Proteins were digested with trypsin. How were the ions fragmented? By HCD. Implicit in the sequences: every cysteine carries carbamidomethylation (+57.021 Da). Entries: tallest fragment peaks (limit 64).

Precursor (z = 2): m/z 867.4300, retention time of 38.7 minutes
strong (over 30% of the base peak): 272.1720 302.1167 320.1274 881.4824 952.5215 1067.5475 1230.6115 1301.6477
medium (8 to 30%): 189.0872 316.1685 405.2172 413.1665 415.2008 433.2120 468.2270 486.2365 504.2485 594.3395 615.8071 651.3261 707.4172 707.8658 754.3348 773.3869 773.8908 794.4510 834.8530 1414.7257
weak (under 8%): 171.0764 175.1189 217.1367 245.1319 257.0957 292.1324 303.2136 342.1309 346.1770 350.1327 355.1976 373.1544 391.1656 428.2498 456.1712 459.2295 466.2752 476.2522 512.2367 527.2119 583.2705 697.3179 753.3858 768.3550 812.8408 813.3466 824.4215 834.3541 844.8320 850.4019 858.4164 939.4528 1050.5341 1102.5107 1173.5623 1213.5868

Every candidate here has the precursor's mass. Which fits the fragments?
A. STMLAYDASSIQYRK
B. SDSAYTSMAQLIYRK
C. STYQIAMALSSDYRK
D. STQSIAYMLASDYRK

(A)

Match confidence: 99%
Peak identities: 171.0764 (b2-H2O), 189.0872 (b2), 217.1367 (int ML-CO), 245.1319 (int ML), 292.1324 (a3), 302.1167 (b3-H2O), 303.2136 (y2), 316.1685 (int MLA), 320.1274 (b3), 346.1770 (int TML), 350.1327 (int AYD), 405.2172 (a4), 415.2008 (b4-H2O), 433.2120 (b4), 466.2752 (y3), 476.2522 (a5), 486.2365 (b5-H2O), 504.2485 (b5), 594.3395 (y4), 615.8071 (y10^2+), 651.3261 (y11^2+), 707.4172 (y5), 707.8658 (y12^2+), 773.3869 (y13^2+), 773.8908 (y13^2+ M+1), 794.4510 (y6), 858.4164 (p-H2O^2+), 881.4824 (y7), 952.5215 (y8), 1067.5475 (y9), 1213.5868 (y10-NH3), 1230.6115 (y10), 1301.6477 (y11), 1414.7257 (y12)